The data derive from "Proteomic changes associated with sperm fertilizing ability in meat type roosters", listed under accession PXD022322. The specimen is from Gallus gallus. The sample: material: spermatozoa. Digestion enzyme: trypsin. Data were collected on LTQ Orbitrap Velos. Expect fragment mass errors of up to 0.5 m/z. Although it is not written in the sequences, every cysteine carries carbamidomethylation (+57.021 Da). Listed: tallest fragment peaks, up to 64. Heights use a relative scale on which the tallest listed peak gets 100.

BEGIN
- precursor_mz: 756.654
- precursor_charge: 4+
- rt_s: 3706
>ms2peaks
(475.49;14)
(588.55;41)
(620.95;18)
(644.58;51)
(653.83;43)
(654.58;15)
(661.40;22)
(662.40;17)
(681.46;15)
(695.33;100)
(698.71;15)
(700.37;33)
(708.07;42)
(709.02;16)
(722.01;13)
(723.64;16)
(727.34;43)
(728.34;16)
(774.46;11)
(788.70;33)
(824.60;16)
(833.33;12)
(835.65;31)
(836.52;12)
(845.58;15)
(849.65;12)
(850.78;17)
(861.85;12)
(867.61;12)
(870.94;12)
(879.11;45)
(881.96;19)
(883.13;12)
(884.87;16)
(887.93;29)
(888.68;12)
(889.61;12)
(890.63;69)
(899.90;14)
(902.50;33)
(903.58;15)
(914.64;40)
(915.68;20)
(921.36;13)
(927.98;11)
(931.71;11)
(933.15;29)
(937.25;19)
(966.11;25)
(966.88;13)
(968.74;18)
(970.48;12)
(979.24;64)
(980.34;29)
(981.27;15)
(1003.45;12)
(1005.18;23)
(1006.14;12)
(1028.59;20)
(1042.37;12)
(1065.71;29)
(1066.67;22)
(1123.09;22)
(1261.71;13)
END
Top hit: KGGLPVEVSTVEASHRDPVYGAIWLQSK
Confidence: 0.99
Mods: none | Formula: C136H215N37O41 | Calculated mass: 3022.5876 Da | Intensity explained: 46% | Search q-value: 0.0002 | Residues whose order the peaks leave open: G2-E7, V8-S9, H15-R16, P18-V19, L25-K28
Fragment ions:
y4: 475.49
b17+++: 588.55
b19+++: 653.83
y5: 661.40
b7: 681.46
b20+++: 708.07
b21+++: 727.34
y6: 774.46
b23+++: 788.70
b16++: 824.60
y14++: 835.65
y7: 845.58
b9: 867.61
y15++: 879.11
b17++: 881.96
y8: 902.50
y8 iso1: 903.58
y16++: 914.64
y27+++: 966.11
b10: 968.74
y17++: 979.24
y18++: 1028.59
y9: 1065.71
y9 iso1: 1066.67
y11: 1261.71